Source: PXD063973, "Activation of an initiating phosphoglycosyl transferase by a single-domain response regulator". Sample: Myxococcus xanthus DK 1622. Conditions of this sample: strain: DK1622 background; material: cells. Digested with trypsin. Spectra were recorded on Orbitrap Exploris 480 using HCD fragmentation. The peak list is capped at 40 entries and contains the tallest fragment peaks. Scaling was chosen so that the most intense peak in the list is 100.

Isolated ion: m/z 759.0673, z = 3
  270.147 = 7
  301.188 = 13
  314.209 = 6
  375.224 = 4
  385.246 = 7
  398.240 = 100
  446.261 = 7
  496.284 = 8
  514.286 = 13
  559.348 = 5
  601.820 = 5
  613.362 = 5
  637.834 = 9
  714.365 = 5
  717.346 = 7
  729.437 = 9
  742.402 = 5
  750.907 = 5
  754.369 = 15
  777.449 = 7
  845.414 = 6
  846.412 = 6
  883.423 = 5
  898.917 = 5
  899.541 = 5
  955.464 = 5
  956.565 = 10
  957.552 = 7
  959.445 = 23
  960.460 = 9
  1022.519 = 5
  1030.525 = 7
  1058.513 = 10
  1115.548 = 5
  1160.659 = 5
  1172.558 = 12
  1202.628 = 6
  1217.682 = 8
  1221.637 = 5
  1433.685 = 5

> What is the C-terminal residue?
It is lysine (K).

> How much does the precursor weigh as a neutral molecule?
Applying (m/z − 1.00728) × 3 yields 2274.180 Da.

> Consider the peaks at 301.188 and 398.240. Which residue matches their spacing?
The step is 97.052; proline (P) has residue mass 97.053 and matches it.

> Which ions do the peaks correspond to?
* 301.19 = y3
* 398.24 = y4
* 729.44 = y7
* 899.54 = y9
* 956.57 = y10
* 1160.66 = y12
* 1217.68 = y13
* 714.37 = b6
* 845.41 = b7
* 959.45 = b9
* 1058.51 = b10
* 1115.55 = b11
* 1172.56 = b12
* 1433.69 = b15
* 717.35 = b15++
* 1030.53 = a10

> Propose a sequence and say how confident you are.
1. TMRPEVMGGVGGFGGLFALPPGK, 0.90

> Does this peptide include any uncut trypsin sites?
Missed sites: 0.

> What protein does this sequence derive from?
Phosphoribosylformylglycinamidine cyclo-ligase (purM, Q1D8V5), residues 29 to 51.

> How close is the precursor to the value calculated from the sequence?
From the calculated m/z, 759.0624, an error of +6.5 ppm follows.

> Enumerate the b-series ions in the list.
b6, b7, b9, b10, b11, b12 and b15.